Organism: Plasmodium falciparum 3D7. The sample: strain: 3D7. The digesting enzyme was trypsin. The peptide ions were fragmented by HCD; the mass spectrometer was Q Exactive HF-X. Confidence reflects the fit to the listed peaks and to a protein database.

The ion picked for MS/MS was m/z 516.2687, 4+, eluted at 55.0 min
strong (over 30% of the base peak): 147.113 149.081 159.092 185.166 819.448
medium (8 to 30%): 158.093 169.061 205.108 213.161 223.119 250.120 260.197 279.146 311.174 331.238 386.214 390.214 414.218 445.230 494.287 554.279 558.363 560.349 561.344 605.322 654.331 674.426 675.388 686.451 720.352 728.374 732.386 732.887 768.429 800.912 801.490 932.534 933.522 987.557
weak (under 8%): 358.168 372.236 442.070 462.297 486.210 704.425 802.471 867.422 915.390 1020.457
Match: ANYLHSNFQWDKNLALK (secure, 99%)
Error: +1.2 ppm; Intensity explained: 34%; Backbone bonds with an ion: 9 of 16; Source protein: Elongation factor 2 (PF3D7_1451100, Q8IKW5); Location: 606-622; Observed mass: 2061.046 Da; Order not shown by the fragments: A1-L4, S6-Q9, N13-L14
Fragment assignments:
147.11  y1
159.09  imm. W
169.06  b2-NH3
158.09  a2
260.20  y2
801.49  y7
800.91  y13²⁺
987.56  y8
686.45  y6
732.89  y12²⁺+i
414.22  internal-YLH
732.39  y12²⁺
558.36  y5
331.24  y3
494.29  y8²⁺
486.21  internal-HSNF